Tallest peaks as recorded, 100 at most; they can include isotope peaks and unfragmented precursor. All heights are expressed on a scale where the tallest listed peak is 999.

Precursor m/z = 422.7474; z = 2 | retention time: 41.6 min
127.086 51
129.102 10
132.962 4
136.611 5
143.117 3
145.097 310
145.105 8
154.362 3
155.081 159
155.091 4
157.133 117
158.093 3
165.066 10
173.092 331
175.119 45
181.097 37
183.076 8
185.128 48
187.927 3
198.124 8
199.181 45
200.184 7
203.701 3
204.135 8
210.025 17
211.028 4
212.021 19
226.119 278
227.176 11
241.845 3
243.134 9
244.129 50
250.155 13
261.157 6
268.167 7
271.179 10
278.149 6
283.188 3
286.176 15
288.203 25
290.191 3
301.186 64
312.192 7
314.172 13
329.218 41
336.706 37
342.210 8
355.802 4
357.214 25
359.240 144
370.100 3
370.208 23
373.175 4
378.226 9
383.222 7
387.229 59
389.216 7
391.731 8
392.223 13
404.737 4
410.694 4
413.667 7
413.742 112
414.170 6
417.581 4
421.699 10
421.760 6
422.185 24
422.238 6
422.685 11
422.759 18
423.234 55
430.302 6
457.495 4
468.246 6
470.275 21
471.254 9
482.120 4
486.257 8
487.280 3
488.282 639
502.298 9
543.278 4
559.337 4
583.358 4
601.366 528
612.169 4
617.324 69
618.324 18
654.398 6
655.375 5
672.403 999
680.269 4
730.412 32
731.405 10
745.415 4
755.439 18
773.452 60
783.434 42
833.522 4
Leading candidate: ATAIEALR [almost certain, 99%]
Mods: none; Molecular formula: C36H65N11O12; Calculated monoisotopic mass: 843.4814 Da; Precursor error: -1.4 ppm; Intensity explained: 85%; Bonds covered: 7 of 7; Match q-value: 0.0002; Measured neutral mass: 843.480 Da
Assigned peaks: 145.10 is a2; 155.08 is b2-H2O; 157.13 is int. AI-CO; 158.09 is y1-NH3; 173.09 is b2; 175.12 is y1; 185.13 is int. AI; 226.12 is b3-H2O; 243.13 is int. IE; 244.13 is b3; 268.17 is int. TAI-H2O; 271.18 is y2-NH3; 286.18 is int. TAI; 288.20 is y2; 301.19 is y5++; 314.17 is int. AIE; 329.22 is a4; 336.71 is y6++; 342.21 is y3-NH3; 357.21 is b4; 359.24 is y3; 378.23 is y7-H2O++; 387.23 is y7++; 413.74 is parent-H2O++; 468.25 is b5-H2O; 470.28 is y4-H2O; 471.25 is y4-NH3; 486.26 is b5; 488.28 is y4; 583.36 is y5-H2O; 601.37 is y5; 654.40 is y6-H2O; 655.38 is y6-NH3; 672.40 is y6; 755.44 is y7-H2O; 773.45 is y7

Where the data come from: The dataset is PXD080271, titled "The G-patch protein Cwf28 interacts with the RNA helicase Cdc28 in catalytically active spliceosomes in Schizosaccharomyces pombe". organism=Schizosaccharomyces pombe. The sample: strain: h- cwf28-TAP::KanMX4; genotype: Cwf28 C-terminally TAP-tagged; material: tandem affinity purification eluate from cells; treatment: bait: Cwf28-TAP; medium: YE + 5S, 32 °C; extract: tandem affinity purification, tryptic digest. Digest: trypsin. The instrument was LTQ Orbitrap Elite, and the fragmentation method was HCD.